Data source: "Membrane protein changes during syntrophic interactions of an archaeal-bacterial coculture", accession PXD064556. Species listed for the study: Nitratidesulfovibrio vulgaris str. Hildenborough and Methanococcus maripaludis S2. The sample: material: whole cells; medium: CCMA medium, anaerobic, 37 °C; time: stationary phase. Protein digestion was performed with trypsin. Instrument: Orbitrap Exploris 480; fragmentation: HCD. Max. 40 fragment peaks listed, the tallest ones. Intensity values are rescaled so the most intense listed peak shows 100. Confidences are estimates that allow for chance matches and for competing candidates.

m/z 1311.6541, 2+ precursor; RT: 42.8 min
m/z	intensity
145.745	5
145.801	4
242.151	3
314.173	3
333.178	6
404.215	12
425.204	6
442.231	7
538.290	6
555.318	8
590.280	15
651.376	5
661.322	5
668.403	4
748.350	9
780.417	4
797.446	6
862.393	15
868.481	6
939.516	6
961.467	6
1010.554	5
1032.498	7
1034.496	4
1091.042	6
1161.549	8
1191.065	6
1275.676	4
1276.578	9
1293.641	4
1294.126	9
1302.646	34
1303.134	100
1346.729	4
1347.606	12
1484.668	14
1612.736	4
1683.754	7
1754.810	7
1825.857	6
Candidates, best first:
  QLAELLEAAAQHADEAVNSAGEAGEK, high, 90%
Molecular formula: C109H176N32O43 | Matched intensity: 95% | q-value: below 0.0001 | Protein: Methyl-accepting chemotaxis protein (DVU_1884, Q72AV6) | Location: 566-591 | Measured neutral mass: 2621.294 Da | Order taken from the database: Q1-L2, A3-E4, G21-E22, G24-K26
Peak identities:
  1303.134 prec-NH3 2+
  1302.646 prec-H2O 2+
  862.393 y9
  590.280 y6
  1484.668 y15
  404.215 y4
  1347.606 y14
  748.350 y8
  1276.578 y13
  1161.549 y12
  555.318 b5
  1032.498 y11
  442.231 b4
  1683.754 y17
  1754.810 y18
  939.516 b9
  1191.065 y24 2+
  1825.857 y19
  538.290 b5-NH3
  961.467 y10
  868.481 b8
  425.204 b4-NH3
  1091.042 y22 2+
  333.178 y3
  797.446 b7
  1010.554 b10
  661.322 y7
  651.376 b6-NH3
  668.403 b6
  1612.736 y16
  1034.496 y21 2+
  1346.729 b13
  780.417 b7-NH3
  1275.676 b12
  242.151 b2
  314.173 int LAE